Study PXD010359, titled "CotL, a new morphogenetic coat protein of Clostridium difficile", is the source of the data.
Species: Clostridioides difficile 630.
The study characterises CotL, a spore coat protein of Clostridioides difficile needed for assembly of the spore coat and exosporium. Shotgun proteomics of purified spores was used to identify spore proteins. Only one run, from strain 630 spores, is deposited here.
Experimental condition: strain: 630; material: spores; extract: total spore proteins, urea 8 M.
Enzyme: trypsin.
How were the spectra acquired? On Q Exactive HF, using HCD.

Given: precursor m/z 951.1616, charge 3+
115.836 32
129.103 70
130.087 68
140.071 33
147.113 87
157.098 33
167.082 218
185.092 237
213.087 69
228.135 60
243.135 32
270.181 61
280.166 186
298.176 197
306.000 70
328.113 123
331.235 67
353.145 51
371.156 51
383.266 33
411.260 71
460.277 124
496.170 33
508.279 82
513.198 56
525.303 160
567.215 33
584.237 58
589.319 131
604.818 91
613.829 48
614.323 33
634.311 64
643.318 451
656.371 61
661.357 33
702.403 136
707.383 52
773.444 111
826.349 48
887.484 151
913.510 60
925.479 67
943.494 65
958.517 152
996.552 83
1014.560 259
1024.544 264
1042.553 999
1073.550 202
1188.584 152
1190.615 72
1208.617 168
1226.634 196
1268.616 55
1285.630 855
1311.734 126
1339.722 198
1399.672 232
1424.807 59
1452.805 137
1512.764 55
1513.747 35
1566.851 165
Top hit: ETGTLIRDGVPSILNPDDANALEEALK
Reliability: 99%
Elemental formula: C122H203N33O45
Precursor mass error: +0.7 ppm
Intensity explained: 88%
Organism: Clostridioides difficile
Observed mass: 2850.463 Da
Marked peaks:
mz,ion
1042.55,b10
1285.63,y12
643.32,y12++
1024.54,b10-H2O
1014.56,a10
185.09,int PS
1399.67,y13
167.08,int PS-H2O
1073.55,y10
1339.72,b13
298.18,int PSI
1226.63,b12
280.17,int PSI-H2O
1208.62,b12-H2O
1566.85,b15
525.30,int PSILN
958.52,y9
1188.58,y11
887.48,y8
1452.81,b14
702.40,y6
589.32,y5
1311.73,a13
460.28,y4
328.11,int PDD
773.44,y7
604.82,b12-H2O++
147.11,y1
411.26,int PSIL
129.10,y1-H2O
213.09,b2-H2O
130.09,y1-NH3
925.48,b9-H2O
331.24,y3
943.49,b9
634.31,y12-H2O++
228.14,int LN
1424.81,a14
513.20,int PDDAN
1512.76,y14
371.16,b4-H2O
613.83,b12++
157.10,int GV
661.36,b13-H2O++
243.14,int LE